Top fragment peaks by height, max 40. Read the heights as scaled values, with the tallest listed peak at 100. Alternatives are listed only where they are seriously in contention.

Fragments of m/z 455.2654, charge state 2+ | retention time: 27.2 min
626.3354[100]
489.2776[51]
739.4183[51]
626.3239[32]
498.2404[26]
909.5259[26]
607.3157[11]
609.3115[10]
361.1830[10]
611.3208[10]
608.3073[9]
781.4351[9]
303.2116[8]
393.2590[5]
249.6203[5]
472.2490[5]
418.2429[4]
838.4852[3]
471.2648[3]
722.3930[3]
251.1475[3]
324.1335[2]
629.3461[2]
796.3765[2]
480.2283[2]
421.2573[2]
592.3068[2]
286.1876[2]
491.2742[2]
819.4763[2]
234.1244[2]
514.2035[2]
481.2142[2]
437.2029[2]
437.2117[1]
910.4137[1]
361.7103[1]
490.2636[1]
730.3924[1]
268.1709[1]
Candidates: {"AVIHADRK": "99%"}
Modified residues: none
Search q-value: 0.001
Protein: TonB-dependent outer membrane channel HutA (hutA, A0A0H3CA06)
Location: 644-651
Specificity: one end was not made by the enzyme
Order not shown by the fragments: R7-K8
Interpreted peaks:
y(5) 626.3354
y(4) 489.2776
y(6) 739.4183
p 909.5259
b(6) 607.3157
y(5)-NH3 609.3115
y(2) 303.2116
a(4) 393.2590
y(4)-NH3 472.2490
y(3) 418.2429
y(7) 838.4852
y(4)-H2O 471.2648
y(6)-NH3 722.3930
internal IH 251.1475
internal HADR 480.2283
b(4) 421.2573
y(2)-NH3 286.1876
internal IHAD 437.2117

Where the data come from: Taxonomy: Caulobacter vibrioides NA1000. Sample details: strain: NA1000; material: whole cells. Digestion of the proteins employed trypsin. Spectrometer: timsTOF Pro.